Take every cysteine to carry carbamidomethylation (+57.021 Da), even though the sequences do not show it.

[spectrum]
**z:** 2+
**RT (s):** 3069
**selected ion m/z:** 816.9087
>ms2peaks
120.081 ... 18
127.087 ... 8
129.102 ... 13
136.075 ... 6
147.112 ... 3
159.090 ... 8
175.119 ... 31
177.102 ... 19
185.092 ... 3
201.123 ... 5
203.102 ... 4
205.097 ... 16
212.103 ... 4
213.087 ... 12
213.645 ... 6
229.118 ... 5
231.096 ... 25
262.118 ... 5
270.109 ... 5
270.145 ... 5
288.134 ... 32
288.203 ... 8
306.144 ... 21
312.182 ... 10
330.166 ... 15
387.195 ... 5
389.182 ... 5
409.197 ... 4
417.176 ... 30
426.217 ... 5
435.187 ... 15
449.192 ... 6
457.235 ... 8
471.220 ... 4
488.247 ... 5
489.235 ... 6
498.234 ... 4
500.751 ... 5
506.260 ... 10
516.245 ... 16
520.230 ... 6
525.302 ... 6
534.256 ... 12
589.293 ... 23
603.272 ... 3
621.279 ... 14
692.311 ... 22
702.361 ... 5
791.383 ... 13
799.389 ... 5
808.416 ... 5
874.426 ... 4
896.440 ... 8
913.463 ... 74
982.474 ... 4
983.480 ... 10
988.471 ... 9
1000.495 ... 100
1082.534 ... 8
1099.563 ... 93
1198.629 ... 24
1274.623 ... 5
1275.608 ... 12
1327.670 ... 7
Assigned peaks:
175.119 → y1 +R
426.217 → y3 +NH
702.361 → y5 +IY
913.463 → y7 +PN
457.235 → y7^2
1000.495 → y8 +S
500.751 → y8^2
1099.563 → y9 +V
1198.629 → y10 +V
1327.670 → y11 +E
205.097 → b2 +GF
306.144 → b3 +T
435.187 → b4 +E
534.256 → b5 +V
409.197 → y3-17
896.440 → y7-17
1082.534 → y9-17
288.134 → b3-18
417.176 → b4-18
516.245 → b5-18
177.102 → a2
506.260 → a5
185.092 → int. SP
201.123 → int. EV-28
203.102 → int. TE-28
212.103 → int. PN
213.087 → int. TE-18
229.118 → int. EV
231.096 → int. TE
330.166 → int. TEV
488.247 → int. PNIY
120.081 → imm F
136.075 → imm Y
Best hit: GFTEVVSPNIYNHR
Assignment confidence: very strong, 99%
PTMs: none
Theoretical neutral mass: 1631.8056 Da
Intensity explained: 73%
Backbone bonds with an ion: 9 of 13
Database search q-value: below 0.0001
From protein: threonine--tRNA ligase (DPMN_048285, A0A9D4DAY6)
Residues: 342-355
Protein's organism: Dreissena polymorpha
Neutral mass: 1631.803 Da

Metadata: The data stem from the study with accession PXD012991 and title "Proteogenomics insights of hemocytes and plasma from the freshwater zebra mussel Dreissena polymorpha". Organism of origin: Dreissena polymorpha. Peptides were generated by digestion with trypsin. For these measurements the instrument was Q Exactive.